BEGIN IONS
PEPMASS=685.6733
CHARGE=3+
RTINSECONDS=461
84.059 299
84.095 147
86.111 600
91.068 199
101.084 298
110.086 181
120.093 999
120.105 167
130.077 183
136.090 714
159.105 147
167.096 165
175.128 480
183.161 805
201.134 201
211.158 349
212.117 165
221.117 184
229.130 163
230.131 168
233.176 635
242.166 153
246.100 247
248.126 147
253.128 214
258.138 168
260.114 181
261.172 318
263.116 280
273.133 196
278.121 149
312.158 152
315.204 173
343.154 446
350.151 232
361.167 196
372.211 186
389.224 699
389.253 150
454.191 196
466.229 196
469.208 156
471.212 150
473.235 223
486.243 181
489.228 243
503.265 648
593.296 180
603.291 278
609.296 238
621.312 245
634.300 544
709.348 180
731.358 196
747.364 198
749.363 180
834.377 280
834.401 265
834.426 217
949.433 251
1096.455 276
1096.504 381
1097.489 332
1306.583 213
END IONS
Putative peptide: FIQMTQPIFDSLMNVDR
Probability correct: 0.99
Modifications: none
Formula: C91H143N23O27S2
Theoretical neutral mass: 2053.9965 Da
Precursor error: +0.8 ppm
Share of listed intensity explained: 28%
Neutral mass: 2053.998 Da
Specificity: one end was not made by the enzyme
Residues whose order the peaks leave open: F1-Q3, M4-T5, P7-I8, N14-R17
Peak annotations: b3 = 389.224, y8-18(2+) = 466.229, internal-PIFD = 473.235, y4-17 = 486.243, y4 = 503.265, b5-18 = 603.291, b5 = 621.312, y5 = 634.300, y12-17(2+) = 709.348, b6-18 = 731.358, y6 = 747.364, b6 = 749.363, y7 = 834.426, y8 = 949.433, y9 = 1096.504, y9 M+1 = 1097.489

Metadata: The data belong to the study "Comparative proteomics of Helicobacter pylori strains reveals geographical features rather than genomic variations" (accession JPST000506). The enzyme used for digestion was trypsin.